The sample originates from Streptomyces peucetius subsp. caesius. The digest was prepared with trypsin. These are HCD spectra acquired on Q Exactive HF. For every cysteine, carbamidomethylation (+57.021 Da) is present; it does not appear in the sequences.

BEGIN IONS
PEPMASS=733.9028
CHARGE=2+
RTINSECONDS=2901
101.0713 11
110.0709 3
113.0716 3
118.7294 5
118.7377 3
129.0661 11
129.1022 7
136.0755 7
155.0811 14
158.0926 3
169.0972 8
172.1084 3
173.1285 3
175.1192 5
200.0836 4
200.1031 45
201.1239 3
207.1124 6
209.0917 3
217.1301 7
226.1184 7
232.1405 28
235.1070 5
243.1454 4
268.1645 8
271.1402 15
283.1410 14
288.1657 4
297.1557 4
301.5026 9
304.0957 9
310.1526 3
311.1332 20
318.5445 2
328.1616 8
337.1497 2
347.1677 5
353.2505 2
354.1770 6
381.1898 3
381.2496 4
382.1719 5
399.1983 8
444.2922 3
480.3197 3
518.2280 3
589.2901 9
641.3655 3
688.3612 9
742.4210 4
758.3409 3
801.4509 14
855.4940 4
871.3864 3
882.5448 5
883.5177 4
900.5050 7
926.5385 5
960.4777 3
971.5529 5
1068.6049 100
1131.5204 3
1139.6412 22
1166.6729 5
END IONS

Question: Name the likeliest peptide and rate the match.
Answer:
- GAAQAPAVLVLEDGR | very strong

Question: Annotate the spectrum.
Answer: 175.1192: y_1; 232.1405: y_2; 347.1677: y_3; 589.2901: y_5; 688.3612: y_6; 801.4509: y_7; 971.5529: y_9; 1068.6049: y_10; 1139.6412: y_11; 129.0661: b_2; 200.1031: b_3; 328.1616: b_4; 399.1983: b_5; 158.0926: y_1-NH3; 310.1526: b_4-H2O; 311.1332: b_4-NH3; 381.1898: b_5-H2O; 382.1719: b_5-NH3; 101.0713: a_2; 172.1084: a_3; 169.0972: internal-AP; 268.1645: internal-PAV; 271.1402: internal-AAQ; 297.1557: internal-QAP; 381.2496: internal-PAVL; 480.3197: internal-PAVLV